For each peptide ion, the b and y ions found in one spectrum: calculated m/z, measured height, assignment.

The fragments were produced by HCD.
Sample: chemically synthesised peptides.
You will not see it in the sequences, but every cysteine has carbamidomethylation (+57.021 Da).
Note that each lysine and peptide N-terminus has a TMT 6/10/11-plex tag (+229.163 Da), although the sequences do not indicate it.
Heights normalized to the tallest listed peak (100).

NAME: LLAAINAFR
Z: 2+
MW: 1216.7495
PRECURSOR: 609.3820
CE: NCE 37
598.41:100 <b4>
875.51:90 <y8>
343.25:71 <b1>
175.12:66 <y1>
762.43:48 <y7>
711.50:46 <b5>
825.54:42 <b6>
456.34:40 <b2>
527.38:39 <b3>
896.58:34 <b7>
691.39:22 <y6>
620.35:10 <y5>
507.27:7 <y4>
393.22:6 <y3>
322.19:5 <y2>

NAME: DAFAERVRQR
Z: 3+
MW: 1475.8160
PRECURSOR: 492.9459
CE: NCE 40
175.12:100 <y1>
416.23:80 <b2>
563.30:75 <b3>
566.82:74 <y9^2>
345.20:70 <b1>
634.34:41 <b4>
460.25:28 <b6^2>
303.18:27 <y2>
357.73:25 <y5^2>
587.83:20 <b8^2>
763.38:19 <b5>
279.68:9 <y4^2>
509.78:7 <b7^2>

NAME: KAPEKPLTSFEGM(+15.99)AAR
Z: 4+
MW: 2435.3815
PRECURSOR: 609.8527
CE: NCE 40
175.12:100 <y1>
658.39:74 <b12^3>
547.35:69 <b9^3>
294.22:55 <b1^2>
329.74:55 <b2^2>
442.78:50 <b4^2>
639.39:50 <b11^3>
414.61:43 <b5^3>
518.34:41 <b8^3>
484.66:39 <b7^3>
621.41:39 <b5^2>
317.19:36 <y3>
596.37:32 <b10^3>
987.09:27 <b12^2>
246.16:19 <y2>
884.56:18 <b4>
446.96:14 <b6^3>
521.25:14 <y5>
726.48:14 <b7^2>
777.01:12 <b8^2>
650.29:10 <y6>
820.52:10 <b9^2>
958.58:9 <b11^2>
985.44:9 <y9>
1195.58:8 <y11>
378.26:5 <b3^2>
797.36:5 <y7>
884.39:5 <y8>
889.97:5 <y14^2>
669.94:4 <b6^2>
159.10:2 <y3^2>
754.76:2 <b15^3>

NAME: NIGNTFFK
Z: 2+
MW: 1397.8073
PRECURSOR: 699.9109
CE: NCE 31
942.52:100 <y6>
344.21:98 <b1>
457.30:75 <b2>
376.28:59 <y1>
1055.61:51 <y7>
523.34:44 <y2>
670.41:41 <y3>
876.48:35 <b6>
729.41:34 <b5>
628.36:30 <b4>
771.46:30 <y4>
1023.55:29 <b7>
514.32:27 <b3>
885.50:25 <y5>

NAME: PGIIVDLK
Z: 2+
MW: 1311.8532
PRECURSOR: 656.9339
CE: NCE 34
489.36:100 <y2>
824.51:69 <b6>
497.33:43 <b3>
816.54:31 <y5>
610.41:29 <b4>
703.46:28 <y4>
376.28:26 <y1>
604.39:25 <y3>
384.24:16 <b2>
709.48:15 <b5>
937.59:7 <b7>
986.64:5 <y7>
929.62:4 <y6>

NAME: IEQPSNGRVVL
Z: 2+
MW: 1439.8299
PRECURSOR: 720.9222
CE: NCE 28
655.37:100 <b10^2>
343.25:67 <b1>
472.30:67 <b2>
556.31:67 <b8^2>
600.36:67 <b3>
841.49:33 <y8>

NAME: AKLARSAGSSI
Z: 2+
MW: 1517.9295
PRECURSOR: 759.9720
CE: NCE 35
694.42:100 <b10^2>
499.85:58 <b5^2>
650.91:50 <b9^2>
607.39:28 <b8^2>
301.21:22 <b1>
578.88:22 <b7^2>
748.39:21 <y8>
543.36:20 <b6^2>
658.47:20 <b2>
861.48:18 <y9>
219.13:17 <y2>
609.87:16 <y10^2>
842.59:15 <b4>
1218.74:14 <y10>
771.55:11 <b3>
677.36:8 <y7>

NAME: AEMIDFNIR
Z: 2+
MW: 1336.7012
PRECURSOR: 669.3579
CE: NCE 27
789.40:100 <b5>
549.31:91 <y4>
1050.51:22 <b7>
175.12:19 <y1>
430.25:15 <b2>
908.47:11 <y7>
1163.60:11 <b8>
674.37:10 <b4>
301.21:9 <b1>
1037.51:9 <y8>
561.29:7 <b3>
936.47:7 <b6>
777.43:5 <y6>
664.34:4 <y5>
288.20:2 <y2>
402.25:2 <y3>

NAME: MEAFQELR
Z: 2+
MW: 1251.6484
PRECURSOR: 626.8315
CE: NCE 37
288.20:100 <y2>
175.12:73 <y1>
561.29:69 <b3>
965.46:66 <b6>
708.36:62 <b4>
836.42:51 <b5>
490.25:39 <b2>
763.41:35 <y6>
892.45:27 <y7>
361.21:21 <b1>
692.37:9 <y5>
417.25:5 <y3>
545.30:5 <y4>
382.21:4 <y6^2>

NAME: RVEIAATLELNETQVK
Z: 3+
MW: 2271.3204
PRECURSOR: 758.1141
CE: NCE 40
376.28:100 <y1>
606.86:56 <b9^2>
475.34:53 <y2>
485.80:51 <b7^2>
704.45:33 <y4>
1212.71:31 <b9>
542.34:29 <b8^2>
603.40:29 <y3>
970.59:28 <b7>
435.27:27 <b6^2>
399.76:17 <b5^2>
869.54:17 <b6>
614.38:16 <b3>
307.69:15 <b3^2>
798.50:14 <b5>
833.49:13 <y5>
1083.67:12 <b8>
386.27:9 <b1>
727.47:7 <b4>
364.24:6 <b4^2>
663.40:6 <b10^2>
720.42:6 <b11^2>
1060.62:6 <y7>
1189.66:3 <y8>
1325.80:3 <b10>
193.64:2 <b1^2>
835.47:2 <b13^2>
1439.84:2 <b11>
784.95:1 <b12^2>

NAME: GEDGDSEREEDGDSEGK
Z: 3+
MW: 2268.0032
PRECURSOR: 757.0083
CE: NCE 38
703.31:100 <b5>
531.26:92 <b3>
649.37:78 <y4>
821.42:72 <y6>
433.30:68 <y2>
724.80:66 <b11^2>
919.38:46 <b7>
810.83:45 <b13^2>
783.86:41 <y12^2>
936.45:29 <y7>
869.88:26 <y14^2>
416.23:24 <b2>
562.34:24 <y3>
790.34:21 <b6>
667.29:20 <b10^2>
376.28:19 <y1>
1194.53:16 <y9>
287.19:15 <b1>
538.25:15 <b8^2>
588.28:15 <b4>
675.82:14 <y10^2>
764.40:11 <y5>
1065.49:11 <y8>
918.86:8 <b15^2>
602.77:5 <b9^2>

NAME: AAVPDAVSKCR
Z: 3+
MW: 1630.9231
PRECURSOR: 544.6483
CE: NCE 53
372.24:100 <b2>
301.21:72 <b1>
471.31:42 <b3>
175.12:27 <y1>
683.39:15 <b5>
335.15:7 <y2>
475.28:5 <y6^2>
949.55:4 <y6>
581.32:2 <y8^2>
754.43:2 <b6>
779.44:2 <y4>
1161.62:2 <y8>